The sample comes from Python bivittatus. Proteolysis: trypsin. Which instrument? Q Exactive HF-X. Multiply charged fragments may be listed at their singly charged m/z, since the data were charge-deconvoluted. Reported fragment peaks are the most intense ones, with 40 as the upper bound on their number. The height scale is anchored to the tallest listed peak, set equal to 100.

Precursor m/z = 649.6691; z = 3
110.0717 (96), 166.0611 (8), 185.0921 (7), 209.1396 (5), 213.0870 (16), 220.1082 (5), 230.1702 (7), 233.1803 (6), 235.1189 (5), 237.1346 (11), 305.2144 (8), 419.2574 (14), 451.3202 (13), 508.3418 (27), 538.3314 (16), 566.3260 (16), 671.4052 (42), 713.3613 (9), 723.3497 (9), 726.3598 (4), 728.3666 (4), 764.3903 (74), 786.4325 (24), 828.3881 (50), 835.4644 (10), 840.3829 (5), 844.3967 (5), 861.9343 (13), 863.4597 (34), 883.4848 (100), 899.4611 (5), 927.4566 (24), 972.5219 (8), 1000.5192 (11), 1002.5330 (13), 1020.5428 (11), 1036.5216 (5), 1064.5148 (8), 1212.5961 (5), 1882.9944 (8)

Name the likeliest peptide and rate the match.
[TMTpro]-NFM[Oxidation]DVHPDYGK[TMTpro]
Conf.: 99%
Competing matches: n/a

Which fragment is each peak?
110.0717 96 imm(H)
166.0611 8 unassigned
185.0921 7 internal PD-CO
209.1396 5 internal VH-CO
213.0870 16 internal PD
220.1082 5 unassigned
230.1702 7 unassigned
233.1803 6 unassigned
235.1189 5 internal HP
237.1346 11 internal VH
305.2144 8 cleaved tag
419.2574 14 b1
451.3202 13 y1
508.3418 27 y2
538.3314 16 a2
566.3260 16 b2
671.4052 42 y3
713.3613 9 b3
723.3497 9 unassigned
726.3598 4 unassigned
728.3666 4 unassigned
764.3903 74 b4-CH4SO
786.4325 24 y4
828.3881 50 b4
835.4644 10 unassigned
840.3829 5 unassigned
844.3967 5 unassigned
861.9343 13 unassigned
863.4597 34 b5-CH4SO
883.4848 100 y5
899.4611 5 a5
927.4566 24 b5
972.5219 8 unassigned
1000.5192 11 b6-CH4SO
1002.5330 13 y6-H2O
1020.5428 11 y6
1036.5216 5 a6
1064.5148 8 b6
1212.5961 5 b8-CH4SO
1882.9944 8 unassigned